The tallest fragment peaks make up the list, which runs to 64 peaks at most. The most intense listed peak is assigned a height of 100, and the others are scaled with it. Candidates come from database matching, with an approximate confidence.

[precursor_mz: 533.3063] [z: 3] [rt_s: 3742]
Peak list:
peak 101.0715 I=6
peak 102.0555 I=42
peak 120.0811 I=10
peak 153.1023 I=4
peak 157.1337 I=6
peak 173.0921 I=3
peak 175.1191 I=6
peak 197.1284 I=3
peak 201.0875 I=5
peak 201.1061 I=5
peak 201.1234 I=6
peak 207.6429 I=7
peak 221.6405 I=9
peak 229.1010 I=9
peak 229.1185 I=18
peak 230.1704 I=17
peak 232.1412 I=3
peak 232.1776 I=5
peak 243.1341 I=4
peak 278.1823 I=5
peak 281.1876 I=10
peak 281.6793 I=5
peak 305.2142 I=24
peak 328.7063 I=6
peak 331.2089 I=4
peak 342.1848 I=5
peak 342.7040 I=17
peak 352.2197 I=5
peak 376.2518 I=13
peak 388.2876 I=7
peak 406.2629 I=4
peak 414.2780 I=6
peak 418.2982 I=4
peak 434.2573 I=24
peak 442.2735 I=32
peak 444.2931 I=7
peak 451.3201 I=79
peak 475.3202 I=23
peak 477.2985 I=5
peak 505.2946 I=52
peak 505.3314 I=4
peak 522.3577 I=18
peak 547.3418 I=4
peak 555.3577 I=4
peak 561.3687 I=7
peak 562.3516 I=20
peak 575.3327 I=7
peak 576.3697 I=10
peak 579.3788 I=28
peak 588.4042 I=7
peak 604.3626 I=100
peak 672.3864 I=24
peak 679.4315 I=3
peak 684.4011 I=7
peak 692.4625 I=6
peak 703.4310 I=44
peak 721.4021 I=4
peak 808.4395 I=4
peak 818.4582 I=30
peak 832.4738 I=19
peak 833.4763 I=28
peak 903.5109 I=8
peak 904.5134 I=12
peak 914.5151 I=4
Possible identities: {"(+304.21)-HLELEPMIVGR": "99%"}
Modified residues: a TMTpro tag on the N-terminus
Molecular formula: C65[13C]7H121N17[15N]2O19S
Mass error: -0.7 ppm
Explained intensity: 22%
Backbone bonds with an ion: 9 of 10
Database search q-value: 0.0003
Fragment annotation: {"E immonium": 102.0555, "y1+": 175.1191, "b1++": 221.6405, "y2+": 232.1412, "b2++": 278.1823, "tag ion": 305.2142, "y3+": 331.2089, "b3++": 342.7040, "a1+": 414.2780, "b1+": 442.2735, "y4+": 444.2931, "b2+": 555.3577, "y5+": 575.3327, "y6+": 672.3864, "b3+": 684.4011, "y8+": 914.5151}

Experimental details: Sample origin: Arabidopsis thaliana. Sample details: material: seedlings; medium: MS solid medium. The digestion used trypsin. Fragmentation: HCD; instrument: Q Exactive HF.